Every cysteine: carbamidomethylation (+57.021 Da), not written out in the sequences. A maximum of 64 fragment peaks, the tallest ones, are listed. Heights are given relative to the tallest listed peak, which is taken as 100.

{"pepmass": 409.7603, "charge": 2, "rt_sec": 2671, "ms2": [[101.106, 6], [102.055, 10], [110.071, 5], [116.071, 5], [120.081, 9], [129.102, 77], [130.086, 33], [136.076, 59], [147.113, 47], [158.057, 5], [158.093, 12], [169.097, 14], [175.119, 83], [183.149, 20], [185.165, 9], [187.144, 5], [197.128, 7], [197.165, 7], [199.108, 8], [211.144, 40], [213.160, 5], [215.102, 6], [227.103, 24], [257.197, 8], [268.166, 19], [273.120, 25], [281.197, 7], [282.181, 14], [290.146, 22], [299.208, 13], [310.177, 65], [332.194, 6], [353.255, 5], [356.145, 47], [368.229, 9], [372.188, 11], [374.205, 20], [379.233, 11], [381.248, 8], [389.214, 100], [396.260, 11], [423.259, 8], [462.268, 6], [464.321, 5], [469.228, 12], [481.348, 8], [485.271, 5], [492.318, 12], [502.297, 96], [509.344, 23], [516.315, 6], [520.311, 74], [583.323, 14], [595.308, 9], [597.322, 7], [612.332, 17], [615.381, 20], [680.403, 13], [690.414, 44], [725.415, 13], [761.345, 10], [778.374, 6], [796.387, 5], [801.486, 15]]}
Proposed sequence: KGIPLYK
Est. probability: 0.98
Other candidates: none found
Modifications: none | Calculated mass: 817.5062 Da | Error: -0.2 ppm | From protein: Enolase (g.17105, A0A1B6GJX3) | Residues: 138-144 | Precursor neutral mass: 817.506 Da | Order not fixed by the main ion series: G2-I3
Annotated peaks: {"a(1)": 101.106, "y(1)-H2O": 129.102, "y(1)-NH3": 130.086, "imm(Y)": 136.076, "y(1)": 147.113, "b(2)-NH3": 169.097, "GIP internal": 268.166, "b(3)-H2O": 281.197, "b(3)-NH3": 282.181, "b(3)": 299.208, "y(2)": 310.177, "PLY internal": 374.205, "b(4)-NH3": 379.233, "GIPL internal": 381.248, "b(4)": 396.260, "y(3)": 423.259, "a(5)": 481.348, "b(5)-NH3": 492.318, "b(5)": 509.344, "y(4)": 520.311, "y(6)": 690.414}

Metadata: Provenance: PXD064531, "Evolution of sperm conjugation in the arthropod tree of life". Recorded for this sample: organism: Lepyronia quadrangularis; material: spermatostyles (pooled from several males); extract: SDS-PAGE gel slice, in-gel tryptic digest; fraction: gel slice 3. Digestion of the proteins employed trypsin. Recorded on Orbitrap Fusion Lumos.